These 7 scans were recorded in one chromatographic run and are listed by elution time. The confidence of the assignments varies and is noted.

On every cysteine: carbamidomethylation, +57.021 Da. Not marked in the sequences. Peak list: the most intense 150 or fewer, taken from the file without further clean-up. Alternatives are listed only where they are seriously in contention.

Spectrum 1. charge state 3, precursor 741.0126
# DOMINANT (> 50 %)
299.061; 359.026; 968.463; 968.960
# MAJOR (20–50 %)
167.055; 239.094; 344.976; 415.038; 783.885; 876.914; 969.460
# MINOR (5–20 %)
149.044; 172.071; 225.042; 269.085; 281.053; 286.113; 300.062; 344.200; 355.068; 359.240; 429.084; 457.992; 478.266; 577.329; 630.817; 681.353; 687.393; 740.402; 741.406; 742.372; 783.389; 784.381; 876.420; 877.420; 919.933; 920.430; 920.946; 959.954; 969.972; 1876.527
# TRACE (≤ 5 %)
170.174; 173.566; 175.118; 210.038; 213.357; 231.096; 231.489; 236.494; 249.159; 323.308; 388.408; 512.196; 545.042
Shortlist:
1) NGNPSGEGFTSGVTNN(+0.98)GRDALR [85%]
Calculated mass: 2220.0156 Da; Error: +0.2 ppm; Order taken from the database: N1-G2, G6-E7, G8-F9, S11-N16, G17-D19, A20-L21
Fragment annotation: b2 = 172.071, y1 = 175.118, b3-NH3 = 269.085, b3 = 286.113, y6^2 = 344.200, y3 = 359.240, y12^2 = 630.817, y13^2 = 681.353, y6 = 687.393, y15^2 = 783.389, y17^2 = 876.420, y17^2 iso1 = 876.914, y17^2 iso2 = 877.420, y18^2 = 919.933, y18^2 iso1 = 920.430, y19-NH3^2 = 959.954, y19^2 = 968.463, y19^2 iso1 = 968.960, y19^2 iso2 = 969.460

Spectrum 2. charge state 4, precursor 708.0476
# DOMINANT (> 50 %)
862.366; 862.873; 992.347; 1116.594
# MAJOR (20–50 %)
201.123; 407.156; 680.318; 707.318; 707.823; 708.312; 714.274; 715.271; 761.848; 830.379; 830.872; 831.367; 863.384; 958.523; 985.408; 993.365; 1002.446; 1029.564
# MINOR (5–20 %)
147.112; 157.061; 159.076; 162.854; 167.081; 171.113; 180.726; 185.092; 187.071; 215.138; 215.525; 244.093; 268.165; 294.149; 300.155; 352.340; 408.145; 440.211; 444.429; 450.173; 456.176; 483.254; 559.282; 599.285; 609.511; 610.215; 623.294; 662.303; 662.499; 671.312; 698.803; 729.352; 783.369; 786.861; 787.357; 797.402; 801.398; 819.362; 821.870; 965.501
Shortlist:
1) SPQDDN(+0.98)GYDISDYQDIHHEFGTM(+15.99)K [50%]
2) SPQDDNGYDISDYQDIHHEFGTM(+15.99)K isolated at M+1 [35%]
Deamidation and a 13C precursor both add about 1 Da.
Fragment annotation under the best match: y1 = 147.112, b2-H2O = 167.081, b2 = 185.092, y2 = 294.149, internal DYQ = 407.156, internal PQDD = 456.176, y5 = 599.285, y11-NH3^2 = 671.312, y14^2 = 862.366, y14^2 iso1 = 862.873, y8-NH3 = 985.408, y8 = 1002.446

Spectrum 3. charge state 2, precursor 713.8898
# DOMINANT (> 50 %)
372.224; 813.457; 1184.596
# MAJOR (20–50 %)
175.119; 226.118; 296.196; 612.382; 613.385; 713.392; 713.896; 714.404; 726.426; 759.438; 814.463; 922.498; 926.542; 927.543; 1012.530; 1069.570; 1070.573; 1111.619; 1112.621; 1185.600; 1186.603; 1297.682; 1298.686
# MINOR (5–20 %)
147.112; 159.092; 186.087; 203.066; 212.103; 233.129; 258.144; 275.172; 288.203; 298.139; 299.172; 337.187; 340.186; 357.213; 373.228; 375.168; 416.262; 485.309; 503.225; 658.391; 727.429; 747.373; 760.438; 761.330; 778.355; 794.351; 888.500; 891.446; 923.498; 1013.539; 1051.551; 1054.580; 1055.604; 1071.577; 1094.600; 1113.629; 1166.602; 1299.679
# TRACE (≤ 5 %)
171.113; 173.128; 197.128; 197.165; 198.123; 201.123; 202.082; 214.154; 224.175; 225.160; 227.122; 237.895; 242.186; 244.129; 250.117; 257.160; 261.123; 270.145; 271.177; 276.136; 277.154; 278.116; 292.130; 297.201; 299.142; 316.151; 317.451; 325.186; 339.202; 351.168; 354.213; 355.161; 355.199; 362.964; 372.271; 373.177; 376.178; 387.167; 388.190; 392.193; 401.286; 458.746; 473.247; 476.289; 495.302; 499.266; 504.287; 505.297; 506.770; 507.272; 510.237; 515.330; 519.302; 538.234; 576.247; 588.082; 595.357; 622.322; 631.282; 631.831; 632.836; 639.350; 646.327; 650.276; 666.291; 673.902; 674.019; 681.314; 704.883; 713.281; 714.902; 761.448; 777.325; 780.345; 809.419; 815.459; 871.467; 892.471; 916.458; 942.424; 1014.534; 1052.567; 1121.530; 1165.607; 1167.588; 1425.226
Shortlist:
1) N(+0.98)SIGQLSNPVQIR [90%]
Calculated mass: 1425.7576 Da; Error: +5.2 ppm; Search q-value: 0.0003; Order taken from the database: N1-S2, G4-Q5
Fragment annotation: y1 = 175.119, b2 = 203.066, internal SIG = 258.144, y2-NH3 = 271.177, y2 = 288.203, b3-H2O = 298.139, b3-H2O iso1 = 299.142, internal IGQ = 299.172, b3 = 316.151, internal PVQ = 325.186, b4-H2O = 355.161, y6-NH3^2 = 355.199, y3 = 416.262, y4 = 515.330, y5-NH3 = 595.357, y5 = 612.382, y5 iso1 = 613.385, p-H2O^2 = 704.883, y6 = 726.426, y6 iso1 = 727.429, y7 = 813.457, y7 iso1 = 814.463, y7 iso2 = 815.459, y8 = 926.542, y8 iso1 = 927.543, y10-NH3 = 1094.600, y10 = 1111.619, y10 iso1 = 1112.621, y10 iso2 = 1113.629

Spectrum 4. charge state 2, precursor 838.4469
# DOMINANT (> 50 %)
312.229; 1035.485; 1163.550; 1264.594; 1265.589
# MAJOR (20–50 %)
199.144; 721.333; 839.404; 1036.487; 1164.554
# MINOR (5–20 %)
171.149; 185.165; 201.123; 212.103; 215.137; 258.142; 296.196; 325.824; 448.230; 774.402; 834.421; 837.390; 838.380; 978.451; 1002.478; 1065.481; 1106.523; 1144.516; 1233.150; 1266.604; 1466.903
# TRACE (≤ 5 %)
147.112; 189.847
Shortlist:
1) VVLVTGAGGSIGSELCR isolated at M+1 [99%]
Calculated mass: 1673.8771 Da; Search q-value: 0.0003; Order taken from the database: G9-S10, G12-E14, L15-R17
Fragment annotation: a2 = 171.149, b2 = 199.144, internal VT = 201.123, internal VTG = 258.142, b3 = 312.229, y3 = 448.230, y6 = 721.333, y7 = 834.421, y9 = 978.451, y10 = 1035.485, y10 iso1 = 1036.487, y11 = 1106.523, y12 = 1163.550, y12 iso1 = 1164.554, y13 = 1264.594, y13 iso1 = 1265.589

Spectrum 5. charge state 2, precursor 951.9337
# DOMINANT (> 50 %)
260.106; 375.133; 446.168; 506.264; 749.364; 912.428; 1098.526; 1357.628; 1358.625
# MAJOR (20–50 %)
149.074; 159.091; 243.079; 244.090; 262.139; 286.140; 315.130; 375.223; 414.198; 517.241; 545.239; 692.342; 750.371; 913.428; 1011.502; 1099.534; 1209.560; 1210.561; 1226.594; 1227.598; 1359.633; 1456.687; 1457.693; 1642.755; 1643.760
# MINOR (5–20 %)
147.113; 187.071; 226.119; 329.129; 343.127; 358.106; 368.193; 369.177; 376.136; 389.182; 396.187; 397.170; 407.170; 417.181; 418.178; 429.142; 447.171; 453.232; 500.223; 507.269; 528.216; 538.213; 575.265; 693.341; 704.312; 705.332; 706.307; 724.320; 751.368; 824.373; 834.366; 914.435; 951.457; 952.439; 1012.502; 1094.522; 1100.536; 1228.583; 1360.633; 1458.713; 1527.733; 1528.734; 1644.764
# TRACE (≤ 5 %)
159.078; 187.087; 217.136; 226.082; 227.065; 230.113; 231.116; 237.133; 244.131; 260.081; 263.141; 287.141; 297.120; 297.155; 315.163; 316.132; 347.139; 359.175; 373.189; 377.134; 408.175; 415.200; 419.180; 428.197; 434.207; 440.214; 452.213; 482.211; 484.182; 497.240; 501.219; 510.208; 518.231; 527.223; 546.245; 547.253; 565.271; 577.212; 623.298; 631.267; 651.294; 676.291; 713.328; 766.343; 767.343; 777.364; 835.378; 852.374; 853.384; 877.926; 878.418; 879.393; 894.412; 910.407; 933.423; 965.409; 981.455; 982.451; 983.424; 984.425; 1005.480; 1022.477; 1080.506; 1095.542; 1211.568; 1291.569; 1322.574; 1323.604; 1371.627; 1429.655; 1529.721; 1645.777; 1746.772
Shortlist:
1) MQDAVMQSVYGWMIDK isolated at M+1 [99%]
Calculated mass: 1900.8522 Da; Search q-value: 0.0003; Order taken from the database: M1-Q2
Fragment annotation: y1 = 147.113, internal DA-CO = 159.078, immonium W = 159.091, internal DA = 187.071, internal VM = 231.116, b2-NH3 = 243.079, internal QD = 244.090, y2-H2O = 244.131, b2 = 260.106, y2 = 262.139, internal VY = 263.141, internal DAV = 286.140, internal DAV iso1 = 287.141, internal QSV-H2O = 297.155, internal QDA = 315.130, internal QSV = 315.163, internal QDA iso1 = 316.132, a3 = 347.139, b3-NH3 = 358.106, internal VMQ = 359.175, b3 = 375.133, y3 = 375.223, b3 iso1 = 376.136, internal YGW = 407.170, internal YGW iso1 = 408.175, internal QDAV = 414.198, internal QDAV iso1 = 415.200, internal DAVM = 417.181, a4 = 418.178, a4 iso1 = 419.180, b4-NH3 = 429.142, b4 = 446.168, b4 iso1 = 447.171, y4 = 506.264, y4 iso1 = 507.269, a5 = 517.241, b5-H2O = 527.223, b5-NH3 = 528.216, internal YGWM = 538.213, b5 = 545.239, b5 iso1 = 546.245, y5 = 692.342, y5 iso1 = 693.341, y6 = 749.364, y6 iso1 = 750.371, y6 iso2 = 751.368, y7-H2O = 894.412, y7 = 912.428, y7 iso1 = 913.428, y7 iso2 = 914.435, y8 = 1011.502, y8 iso1 = 1012.502, y9 = 1098.526, y9 iso1 = 1099.534, y9 iso2 = 1100.536, y10-NH3 = 1209.560, y10-NH3 iso1 = 1210.561, y10-NH3 iso2 = 1211.568, y10 = 1226.594, y10 iso1 = 1227.598, y11 = 1357.628, y11 iso1 = 1358.625, y11 iso2 = 1359.633, y11 iso3 = 1360.633, y12 = 1456.687, y12 iso1 = 1457.693, y13 = 1527.733, y13 iso1 = 1528.734, y14 = 1642.755, y14 iso1 = 1643.760, y14 iso2 = 1644.764, y14 iso3 = 1645.777

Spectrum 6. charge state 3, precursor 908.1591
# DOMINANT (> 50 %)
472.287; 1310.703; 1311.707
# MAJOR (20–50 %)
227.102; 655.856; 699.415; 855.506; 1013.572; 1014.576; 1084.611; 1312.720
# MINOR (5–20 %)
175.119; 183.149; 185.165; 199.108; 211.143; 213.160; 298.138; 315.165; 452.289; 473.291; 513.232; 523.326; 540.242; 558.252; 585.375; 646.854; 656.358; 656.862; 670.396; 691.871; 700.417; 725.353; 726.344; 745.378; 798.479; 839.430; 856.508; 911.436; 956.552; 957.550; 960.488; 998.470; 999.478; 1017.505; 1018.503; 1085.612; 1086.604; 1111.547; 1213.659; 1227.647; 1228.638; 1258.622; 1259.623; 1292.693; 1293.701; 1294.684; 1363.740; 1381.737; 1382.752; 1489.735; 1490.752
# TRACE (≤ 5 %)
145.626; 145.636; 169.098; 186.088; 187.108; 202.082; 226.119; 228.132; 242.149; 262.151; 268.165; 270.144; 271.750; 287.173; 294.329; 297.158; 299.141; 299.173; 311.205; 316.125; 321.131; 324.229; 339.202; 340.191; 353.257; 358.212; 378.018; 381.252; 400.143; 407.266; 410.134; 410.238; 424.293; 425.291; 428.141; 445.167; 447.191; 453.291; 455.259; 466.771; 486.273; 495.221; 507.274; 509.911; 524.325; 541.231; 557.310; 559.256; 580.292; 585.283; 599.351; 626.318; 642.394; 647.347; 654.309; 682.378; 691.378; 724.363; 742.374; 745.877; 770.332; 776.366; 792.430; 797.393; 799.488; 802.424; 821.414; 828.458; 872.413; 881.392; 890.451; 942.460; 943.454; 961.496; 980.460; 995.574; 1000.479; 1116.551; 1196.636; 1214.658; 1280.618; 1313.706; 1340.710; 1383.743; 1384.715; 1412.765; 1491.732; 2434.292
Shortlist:
1) GGNSELLAFAGPLLAPEAGTGVNIPLSR isolated at M+1 [99%]
Calculated mass: 2720.4497 Da; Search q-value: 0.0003; Order taken from the database: G1-S4, L7-A8, F9-A10, P12-L13, P25-L26
Fragment annotation: internal AP = 169.098, y1 = 175.119, internal PL-CO = 183.149, internal PE-CO = 199.108, internal NS = 202.082, internal PL = 211.143, internal AGP = 226.119, internal PE = 227.102, y4-NH3^2 = 228.132, y2 = 262.151, internal GPL = 268.165, internal APE = 298.138, internal APE iso1 = 299.141, internal GTGV = 315.165, b4 = 316.125, internal PLL = 324.229, internal AGPL = 339.202, y3-NH3 = 358.212, internal GPLL = 381.252, b5-NH3 = 428.141, b5 = 445.167, y4-NH3 = 455.259, y4 = 472.287, y4 iso1 = 473.291, internal PEAGTG = 513.232, b6-H2O = 540.242, b6-NH3 = 541.231, b6 = 558.252, b6 iso1 = 559.256, y5 = 585.375, y13-H2O^2 = 646.854, y13-NH3^2 = 647.347, b7-NH3 = 654.309, y13^2 = 655.856, y13^2 iso1 = 656.358, y13^2 iso2 = 656.862, y14^2 = 691.378, y6 = 699.415, y6 iso1 = 700.417, b8-H2O = 724.363, b8-NH3 = 725.353, b8 = 742.374, y7 = 798.479, y7 iso1 = 799.488, y8 = 855.506, y8 iso1 = 856.508, b9-NH3 = 872.413, b10-H2O = 942.460, b10-NH3 = 943.454, y9 = 956.552, y9 iso1 = 957.550, b10 = 960.488, b10 iso1 = 961.496, y10-H2O = 995.574, b11-H2O = 999.478, b11-H2O iso1 = 1000.479, y10 = 1013.572, y10 iso1 = 1014.576, b11 = 1017.505, b11 iso1 = 1018.503, y11 = 1084.611, y11 iso1 = 1085.612, y12-NH3 = 1196.636, y12 = 1213.659, y12 iso1 = 1214.658, b13 = 1227.647, y13-H2O = 1292.693, y13-H2O iso1 = 1293.701, y13 = 1310.703, y13 iso1 = 1311.707, a14 = 1312.720, b14 = 1340.710, y14-H2O = 1363.740, y14 = 1381.737, y14 iso1 = 1382.752

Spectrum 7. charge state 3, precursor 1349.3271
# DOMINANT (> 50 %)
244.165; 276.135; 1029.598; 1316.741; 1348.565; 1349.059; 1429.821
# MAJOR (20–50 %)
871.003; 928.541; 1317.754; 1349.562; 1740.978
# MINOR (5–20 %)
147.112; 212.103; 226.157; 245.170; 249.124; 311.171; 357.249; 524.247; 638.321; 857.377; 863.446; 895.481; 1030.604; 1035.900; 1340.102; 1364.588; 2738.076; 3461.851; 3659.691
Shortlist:
1) FQFTPELGDNSQM(+15.99)TFQTGGDSPGGVISSITGTVSNLLPK isolated at M+2 [80%]
2) FQFTPELGDNSQMTFQTGGDSP(+15.99)GGVISSITGTVSNLLPK isolated at M+2 [5%]
Same sequence; the site is what is uncertain.
Fragment annotation under the best match: y1 = 147.112, internal PGG = 212.103, y2 = 244.165, y2 iso1 = 245.170, internal FT = 249.124, b2 = 276.135, internal PGGV = 311.171, y3 = 357.249, b4 = 524.247, y9 = 928.541, y10 = 1029.598, y10 iso1 = 1030.604, y13 = 1316.741, y13 iso1 = 1317.754, b12 = 1364.588, y14 = 1429.821

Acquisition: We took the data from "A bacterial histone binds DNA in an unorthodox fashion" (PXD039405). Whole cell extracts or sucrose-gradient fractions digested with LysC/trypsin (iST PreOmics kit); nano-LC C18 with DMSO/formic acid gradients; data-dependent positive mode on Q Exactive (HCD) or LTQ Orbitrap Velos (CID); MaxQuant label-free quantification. The sample: organism: Bdellovibrio bacteriovorus; material: cells; extract: whole cell extract; method: Q Exactive, HCD, 120 min gradient. Peptides were generated by digestion with trypsin. Ions fragmented via HCD.